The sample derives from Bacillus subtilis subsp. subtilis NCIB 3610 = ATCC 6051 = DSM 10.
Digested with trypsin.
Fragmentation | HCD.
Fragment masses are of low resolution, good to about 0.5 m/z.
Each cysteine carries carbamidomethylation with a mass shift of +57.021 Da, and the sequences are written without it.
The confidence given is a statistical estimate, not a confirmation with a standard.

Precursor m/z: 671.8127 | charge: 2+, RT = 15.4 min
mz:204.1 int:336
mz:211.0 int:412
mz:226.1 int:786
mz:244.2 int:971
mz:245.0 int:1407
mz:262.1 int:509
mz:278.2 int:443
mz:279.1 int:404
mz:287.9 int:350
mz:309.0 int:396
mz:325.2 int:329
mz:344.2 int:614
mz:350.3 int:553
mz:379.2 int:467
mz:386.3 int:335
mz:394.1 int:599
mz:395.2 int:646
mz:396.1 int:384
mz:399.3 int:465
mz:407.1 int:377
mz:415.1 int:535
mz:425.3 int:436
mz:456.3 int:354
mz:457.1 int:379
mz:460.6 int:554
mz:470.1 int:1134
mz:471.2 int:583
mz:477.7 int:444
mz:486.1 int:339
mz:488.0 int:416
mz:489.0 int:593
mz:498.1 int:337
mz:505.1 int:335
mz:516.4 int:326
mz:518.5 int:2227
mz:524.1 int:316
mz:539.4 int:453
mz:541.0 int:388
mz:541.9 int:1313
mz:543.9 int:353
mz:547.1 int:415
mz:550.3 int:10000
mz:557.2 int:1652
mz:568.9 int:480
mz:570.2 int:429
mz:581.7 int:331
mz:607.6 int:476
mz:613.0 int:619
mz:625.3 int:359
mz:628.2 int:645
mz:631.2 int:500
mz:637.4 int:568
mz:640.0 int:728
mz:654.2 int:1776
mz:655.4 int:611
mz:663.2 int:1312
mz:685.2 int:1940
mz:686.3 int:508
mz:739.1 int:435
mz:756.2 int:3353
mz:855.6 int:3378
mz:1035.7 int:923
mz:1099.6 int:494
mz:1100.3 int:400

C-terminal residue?
R (arginine).

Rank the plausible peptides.
ENPM(ox)VAQSAHSR
Confidence: 99%

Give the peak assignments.
226.1 (b2-H2O+), 244.2 (b2+ or y2-H2O+), 245.0 (y2-NH3+), 262.1 (y2+), 399.3 (y3+), 470.1 (y4+ or b4-H2O+), 488.0 (b4+), 550.3 (y10++), 557.2 (y5+), 685.2 (y6+), 686.3 (y6+ M+1), 756.2 (y7+), 855.6 (y8+), 1099.6 (y10+)